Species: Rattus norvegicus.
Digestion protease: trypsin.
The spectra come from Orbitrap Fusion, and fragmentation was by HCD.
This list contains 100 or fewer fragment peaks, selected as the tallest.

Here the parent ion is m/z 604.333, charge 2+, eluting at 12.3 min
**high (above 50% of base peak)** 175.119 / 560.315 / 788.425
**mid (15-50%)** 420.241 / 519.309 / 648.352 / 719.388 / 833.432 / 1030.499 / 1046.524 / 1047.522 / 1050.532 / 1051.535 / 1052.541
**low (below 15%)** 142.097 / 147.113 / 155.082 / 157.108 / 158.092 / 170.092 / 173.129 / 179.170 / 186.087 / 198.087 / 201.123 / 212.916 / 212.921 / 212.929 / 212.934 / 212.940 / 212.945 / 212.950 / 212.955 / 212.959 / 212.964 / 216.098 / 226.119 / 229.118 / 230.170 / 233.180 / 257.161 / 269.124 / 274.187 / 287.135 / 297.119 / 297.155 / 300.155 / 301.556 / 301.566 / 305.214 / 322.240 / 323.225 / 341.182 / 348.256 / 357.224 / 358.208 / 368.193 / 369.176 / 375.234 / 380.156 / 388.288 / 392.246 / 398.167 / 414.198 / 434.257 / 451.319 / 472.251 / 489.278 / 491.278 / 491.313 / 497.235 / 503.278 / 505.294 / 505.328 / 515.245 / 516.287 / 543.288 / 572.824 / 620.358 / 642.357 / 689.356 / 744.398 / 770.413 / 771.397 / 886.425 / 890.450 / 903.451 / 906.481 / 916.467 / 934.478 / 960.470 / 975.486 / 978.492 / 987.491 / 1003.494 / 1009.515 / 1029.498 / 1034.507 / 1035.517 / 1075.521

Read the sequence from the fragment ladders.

The neutral mass is 1206.651 Da for the 2+ precursor at m/z 604.333.

Starting from water plus a proton (19.018), the y series reads from the C-terminus:
y1 175.119: +156.101 = R
y2 274.187: +99.068 = V
y3 375.234: +101.047 = T
y4 489.278: +114.044 = N
y5 560.315: +71.037 = A
y6 689.356: +129.041 = E
y7 788.425: +99.069 = V
Between the last y ion and the whole peptide (MH+): 419.23 = D with the terminal +304.21

Starting from a proton (1.007), the b series reads from the N-terminus:
b1 420.241: +419.234 = D with the terminal +304.21
b2 519.309: +99.068 = V
b3 648.352: +129.043 = E
b4 719.388: +71.036 = A
b5 833.432: +114.044 = N
b6 934.478: +101.046 = T
Delta mass, final b ion to full peptide (MH+ minus water): 255.17 = a gap that may be R + V (this step gives no order)

The peptide that matches is [+304.2071]-DVEANTVR, with a calculated mass of 1206.653 Da.

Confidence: 99%
Explained peaks:
y1-H2O 157.108
y1-NH3 158.092
internal-TV-CO 173.129
y1 175.119
internal-AN 186.087
internal-NT-H2O 198.087
internal-TV 201.123
internal-NT 216.098
internal-VE 229.118
y2-NH3 257.161
internal-ANT-H2O 269.124
y2 274.187
internal-ANT 287.135
internal-VEA 300.155
whole tag 305.214
y3-H2O 357.224
y3-NH3 358.208
y3 375.234
a1 392.246
internal-VEAN 414.198
b1 420.241
y4-NH3 472.251
y4 489.278
a2 491.313
b2 519.309
y5-NH3 543.288
y5 560.315
a3 620.358
b3 648.352
y6 689.356
b4 719.388
y7-H2O 770.413
y7-NH3 771.397
y7 788.425
b5 833.432
a6 906.481
b6-H2O 916.467
b6 934.478